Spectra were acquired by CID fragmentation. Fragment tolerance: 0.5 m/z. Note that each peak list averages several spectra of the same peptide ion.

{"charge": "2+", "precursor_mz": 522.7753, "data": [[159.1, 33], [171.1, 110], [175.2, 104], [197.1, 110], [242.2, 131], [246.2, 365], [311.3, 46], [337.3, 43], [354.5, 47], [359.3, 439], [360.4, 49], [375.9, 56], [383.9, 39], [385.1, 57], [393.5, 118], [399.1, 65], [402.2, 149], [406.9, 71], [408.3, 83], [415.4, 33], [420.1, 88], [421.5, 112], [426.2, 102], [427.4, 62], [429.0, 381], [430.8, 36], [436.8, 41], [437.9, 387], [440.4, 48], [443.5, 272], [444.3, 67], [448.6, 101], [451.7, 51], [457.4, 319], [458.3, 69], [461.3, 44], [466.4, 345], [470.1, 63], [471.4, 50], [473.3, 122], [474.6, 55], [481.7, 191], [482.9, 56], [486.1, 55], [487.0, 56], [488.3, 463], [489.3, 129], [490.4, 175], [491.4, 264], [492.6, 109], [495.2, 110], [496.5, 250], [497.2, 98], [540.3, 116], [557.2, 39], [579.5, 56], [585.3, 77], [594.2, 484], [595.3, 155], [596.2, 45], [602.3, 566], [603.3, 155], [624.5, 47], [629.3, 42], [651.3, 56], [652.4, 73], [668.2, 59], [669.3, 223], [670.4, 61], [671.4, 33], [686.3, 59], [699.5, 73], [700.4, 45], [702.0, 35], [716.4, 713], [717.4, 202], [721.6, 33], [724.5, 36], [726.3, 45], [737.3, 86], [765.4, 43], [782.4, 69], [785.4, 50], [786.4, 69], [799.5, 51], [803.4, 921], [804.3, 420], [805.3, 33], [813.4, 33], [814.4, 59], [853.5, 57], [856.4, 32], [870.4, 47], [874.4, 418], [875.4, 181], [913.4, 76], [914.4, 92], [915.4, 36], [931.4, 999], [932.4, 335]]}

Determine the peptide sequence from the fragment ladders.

The precursor at m/z 522.7753, charge 2+, has a neutral mass of 1043.536 Da.

Reading from the C-terminal end, the y series starts at water plus a proton (19.018):
y1 175.2: +156.2 = R
y2 246.2: +71.0 = A
y3 359.3: +113.1 = L/I
y4 488.3: +129.0 = E
y5 602.3: +114.0 = N
y6 716.4: +114.1 = N
y7 803.4: +87.0 = S
y8 874.4: +71.0 = A
y9 931.4: +57.0 = G
Intact peptide (MH+) less the final y ion: 113.1 = L/I

Start at 1.007 (a proton) and follow the b series from the N-terminus:
b2 171.1: +170.1 = tentatively A + V, or G + L/I, order unknown
b3 242.2: +71.1 = A
b ion 557.2: +315.0 = tentatively E + W, order unknown
b ion 686.3: +129.1 = E
b ion 799.5: +113.2 = L/I
b ion 870.4: +70.9 = A
MH+ - H2O - last b ion: 156.1 = R

Peptide matched to the spectrum: IGASNNEIAR, computed mass 1043.536 Da. The ladders do not distinguish L from I.

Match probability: 0.99
Matched peaks: 171.1 is b2, 175.2 is y1, 242.2 is b3, 246.2 is y2, 359.3 is y3, 360.4 is y3 M+1, 402.2 is y7²⁺, 426.2 is b5-NH3, 437.9 is y8²⁺, 466.4 is y9²⁺, 488.3 is y4, 489.3 is y4 M+1, 540.3 is b6-NH3, 557.2 is b6, 585.3 is y5-NH3, 602.3 is y5, 603.3 is y5 M+1, 669.3 is b7-NH3, 670.4 is b7-NH3 M+1, 686.3 is b7, 716.4 is y6, 717.4 is y6 M+1, 782.4 is b8-NH3, 785.4 is y7-H2O, 786.4 is y7-NH3, 799.5 is b8, 803.4 is y7, 804.3 is y7 M+1, 853.5 is b9-NH3, 856.4 is y8-H2O, 870.4 is b9, 874.4 is y8, 875.4 is y8 M+1, 914.4 is y9-NH3, 915.4 is y9-NH3 M+1, 931.4 is y9, 932.4 is y9 M+1